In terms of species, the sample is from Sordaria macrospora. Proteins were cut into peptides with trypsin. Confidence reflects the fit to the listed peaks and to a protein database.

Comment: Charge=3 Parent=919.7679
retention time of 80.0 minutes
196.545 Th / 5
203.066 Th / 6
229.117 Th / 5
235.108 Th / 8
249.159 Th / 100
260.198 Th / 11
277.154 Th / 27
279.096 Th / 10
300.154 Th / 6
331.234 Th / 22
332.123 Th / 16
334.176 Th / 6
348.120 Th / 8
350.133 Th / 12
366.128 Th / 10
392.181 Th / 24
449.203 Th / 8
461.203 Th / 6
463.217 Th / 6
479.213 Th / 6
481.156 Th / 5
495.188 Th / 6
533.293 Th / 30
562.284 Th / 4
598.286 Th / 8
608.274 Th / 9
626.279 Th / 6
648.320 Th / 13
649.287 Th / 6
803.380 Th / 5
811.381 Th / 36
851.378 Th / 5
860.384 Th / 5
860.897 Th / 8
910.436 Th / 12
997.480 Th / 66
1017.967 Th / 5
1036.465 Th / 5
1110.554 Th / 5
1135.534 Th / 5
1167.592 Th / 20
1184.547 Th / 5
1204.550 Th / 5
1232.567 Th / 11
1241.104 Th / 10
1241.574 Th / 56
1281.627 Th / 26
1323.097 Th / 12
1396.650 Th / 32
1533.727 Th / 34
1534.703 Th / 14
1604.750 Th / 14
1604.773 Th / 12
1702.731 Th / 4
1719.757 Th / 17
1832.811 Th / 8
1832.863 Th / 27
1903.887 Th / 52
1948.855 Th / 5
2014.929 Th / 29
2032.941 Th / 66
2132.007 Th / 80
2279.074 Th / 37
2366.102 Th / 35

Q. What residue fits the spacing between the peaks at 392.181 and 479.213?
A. A residue mass of 87.032, that of serine (S), matches the observed gap of 87.032.

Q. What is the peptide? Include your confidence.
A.
- LYDSFVEALDAHDNGISVYDSDALK | 0.99

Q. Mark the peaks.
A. 260.198 is y2 +LK, 331.234 is y3 +A, 533.293 is y5 +SD, 648.320 is y6 +D, 811.381 is y7 +Y, 910.436 is y8 +V, 997.480 is y9 +S, 1110.554 is y10 +I, 1167.592 is y11 +G, 1281.627 is y12 +N, 1396.650 is y13 +D, 1533.727 is y14 +H, 1604.750 is y15 +A, 1719.757 is y16 +D, 860.384 is y16 2+, 1832.863 is y17 +L, 1903.887 is y18 +A, 2032.941 is y19 +E, 2132.007 is y20 +V, 2279.074 is y21 +F, 2366.102 is y22 +S, 277.154 is b2 +LY, 392.181 is b3 +D, 479.213 is b4 +S, 626.279 is b5 +F, 1702.731 is y16-NH3, 851.378 is y16-H2O 2+, 2014.929 is y19-H2O, 1232.567 is y23-NH3 2+, 461.203 is b4-H2O, 608.274 is b5-H2O, 1135.534 is b10-H2O, 249.159 is a2, 598.286 is a5, 203.066 is int. DS, 229.117 is int. VE, 235.108 is int. SF, 279.096 is int. YD, 300.154 is int. VEA, 332.123 is int. DSF-H2O, 334.176 is int. SFV, 348.120 is int. YDS-H2O, 350.133 is int. DSF, 366.128 is int. YDS, 449.203 is int. DSFV, 463.217 is int. SFVE, 481.156 is int. YDSD

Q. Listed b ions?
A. b2, b3, b4 and b5.